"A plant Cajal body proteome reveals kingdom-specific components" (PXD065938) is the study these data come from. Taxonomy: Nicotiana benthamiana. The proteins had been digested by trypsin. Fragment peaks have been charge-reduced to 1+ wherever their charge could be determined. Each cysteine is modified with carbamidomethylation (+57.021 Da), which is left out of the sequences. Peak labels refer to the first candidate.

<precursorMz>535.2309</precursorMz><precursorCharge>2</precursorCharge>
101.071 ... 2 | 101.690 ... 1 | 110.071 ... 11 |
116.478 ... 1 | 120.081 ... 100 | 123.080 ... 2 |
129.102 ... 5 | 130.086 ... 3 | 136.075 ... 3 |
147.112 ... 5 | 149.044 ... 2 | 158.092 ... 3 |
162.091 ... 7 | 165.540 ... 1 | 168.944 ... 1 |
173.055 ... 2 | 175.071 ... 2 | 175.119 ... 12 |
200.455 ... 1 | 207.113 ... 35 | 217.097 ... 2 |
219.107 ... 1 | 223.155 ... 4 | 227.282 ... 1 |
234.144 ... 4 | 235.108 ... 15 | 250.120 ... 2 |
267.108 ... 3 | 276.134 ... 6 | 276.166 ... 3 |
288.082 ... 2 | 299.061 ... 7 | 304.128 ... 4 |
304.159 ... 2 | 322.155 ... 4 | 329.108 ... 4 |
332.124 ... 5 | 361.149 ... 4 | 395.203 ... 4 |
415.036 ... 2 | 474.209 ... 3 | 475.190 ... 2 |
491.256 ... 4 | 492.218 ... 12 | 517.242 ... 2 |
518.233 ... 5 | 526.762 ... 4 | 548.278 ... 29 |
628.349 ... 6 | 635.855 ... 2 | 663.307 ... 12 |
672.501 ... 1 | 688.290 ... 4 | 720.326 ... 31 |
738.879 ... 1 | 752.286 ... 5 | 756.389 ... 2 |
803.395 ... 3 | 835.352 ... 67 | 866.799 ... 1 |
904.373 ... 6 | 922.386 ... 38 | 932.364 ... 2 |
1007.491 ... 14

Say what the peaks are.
{"immonium Q": 101.071, "immonium F": 120.081, "y1-NH3": 158.092, "internal DG": 173.055, "y1": 175.119, "a2": 207.113, "b2-H2O": 217.097, "b2": 235.108, "y2": 276.166, "internal DGD": 288.082, "b3-H2O": 332.124, "y4": 491.256, "y5": 548.278, "y6": 663.307, "y7": 720.326, "y8": 835.352, "y9-H2O": 904.373, "y9": 922.386}

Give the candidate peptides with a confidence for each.
FSDGDGSQTR
Conf.: near certain

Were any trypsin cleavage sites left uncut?
Zero missed sites.

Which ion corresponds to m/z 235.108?
At m/z 235.108: b2, corresponding to the first 2 residues (FS), charge 1+.

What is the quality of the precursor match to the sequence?
Against the calculated m/z of 535.2309, the error is 0.0 ppm.

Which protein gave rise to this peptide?
Methyltransferase-like protein 1 (LOC104232562, A0A1U7X345, Nicotiana sylvestris), residues 141 to 150; it is shared, with other genes numbering 1.